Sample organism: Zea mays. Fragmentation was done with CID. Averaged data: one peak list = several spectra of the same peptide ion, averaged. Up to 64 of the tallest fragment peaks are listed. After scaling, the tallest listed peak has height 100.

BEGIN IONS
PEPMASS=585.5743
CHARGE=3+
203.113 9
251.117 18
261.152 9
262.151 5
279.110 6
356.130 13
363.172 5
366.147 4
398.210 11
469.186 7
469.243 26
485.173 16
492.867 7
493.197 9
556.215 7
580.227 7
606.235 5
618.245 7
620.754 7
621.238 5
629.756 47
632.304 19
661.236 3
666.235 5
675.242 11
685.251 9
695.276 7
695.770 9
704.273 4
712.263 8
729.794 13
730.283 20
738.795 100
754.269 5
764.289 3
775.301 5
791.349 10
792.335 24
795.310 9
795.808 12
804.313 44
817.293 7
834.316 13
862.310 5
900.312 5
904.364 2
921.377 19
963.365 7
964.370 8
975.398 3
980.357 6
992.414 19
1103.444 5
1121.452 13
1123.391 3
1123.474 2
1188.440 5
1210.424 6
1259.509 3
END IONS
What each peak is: 261.152 (y2); 398.210 (y3); 469.243 (y4); 632.304 (y5); 792.335 (y6); 921.377 (y7); 992.414 (y8); 1121.452 (y9); 629.756 (y10^2+); 695.276 (y11^2+); 738.795 (y12^2+); 492.867 (y12^3+); 804.313 (y13^2+); 279.110 (b2); 366.147 (b3); 834.316 (b7); 963.365 (b8); 1123.391 (b9); 775.301 (y6-NH3); 975.398 (y8-NH3); 1103.444 (y9-H2O); 620.754 (y10-H2O^2+); 621.238 (y10-NH3^2+); 729.794 (y12-H2O^2+); 730.283 (y12-NH3^2+); 795.310 (y13-H2O^2+); 251.117 (a2); 356.130 (internal SMH); 469.186 (internal MHEA); 485.173 (internal SMHE); 493.197 (y12^3+ isotope); 695.770 (y11^2+ isotope); 795.808 (y13-H2O^2+ isotope); 964.370 (b8 isotope)
Proposed peptide: FMSMHEAEC[Carbamidomethyl]YAHNK (0.99)
Elemental formula: C74H107N21O23S3 | Intensity explained: 79% | Bond coverage: 12 of 13